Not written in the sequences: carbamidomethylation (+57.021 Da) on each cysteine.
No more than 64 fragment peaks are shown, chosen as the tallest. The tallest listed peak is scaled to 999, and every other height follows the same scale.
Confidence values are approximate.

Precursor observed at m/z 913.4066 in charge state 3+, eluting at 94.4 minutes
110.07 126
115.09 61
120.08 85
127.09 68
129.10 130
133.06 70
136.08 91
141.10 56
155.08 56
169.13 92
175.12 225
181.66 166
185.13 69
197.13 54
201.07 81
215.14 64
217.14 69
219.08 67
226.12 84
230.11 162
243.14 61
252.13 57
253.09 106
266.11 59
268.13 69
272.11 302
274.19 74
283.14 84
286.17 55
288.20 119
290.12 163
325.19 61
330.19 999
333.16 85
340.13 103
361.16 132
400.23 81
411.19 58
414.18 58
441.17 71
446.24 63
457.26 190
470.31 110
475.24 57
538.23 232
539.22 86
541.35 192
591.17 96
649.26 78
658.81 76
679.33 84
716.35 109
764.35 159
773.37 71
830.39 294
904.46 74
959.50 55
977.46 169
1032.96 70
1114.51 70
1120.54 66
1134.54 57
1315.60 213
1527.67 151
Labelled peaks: 175.12 y1 +R, 475.24 y4 +WGG, 716.35 y7 +PSG, 773.37 y8 +G, 830.39 y9 +G, 977.46 y10 +F, 1114.51 y11 +H, 1315.60 y14 +SGG, 1527.67 y16 +PD, 764.35 y16²⁺, 1032.96 y21²⁺, 219.08 b2 +MS, 290.12 b3 +A, 361.16 b4 +A, 201.07 b2-H2O, 272.11 b3-H2O, 333.16 a4, 230.11 internal-SAA, 340.13 internal-SHD, 441.17 internal-TSHD, 538.23 internal-PTSHD, 110.07 imm(H), 120.08 imm(F)
Top hit: MSAAIAEPTSHDPDSGGHFGGPSGWGGR [probable]
Calculated monoisotopic mass: 2737.1939 Da | Mass error: +1.5 ppm | Backbone bonds with an ion: 13 of 27 | From protein: Tryptophan synthase beta chain (trpB, P9WFX9) | Residues: 12-39 | Taxon: Mycobacterium tuberculosis

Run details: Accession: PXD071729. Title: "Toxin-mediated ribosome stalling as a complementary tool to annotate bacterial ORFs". Species of origin: Mycobacterium tuberculosis H37Rv. Digestion of the proteins employed trypsin. Spectra from Orbitrap Eclipse.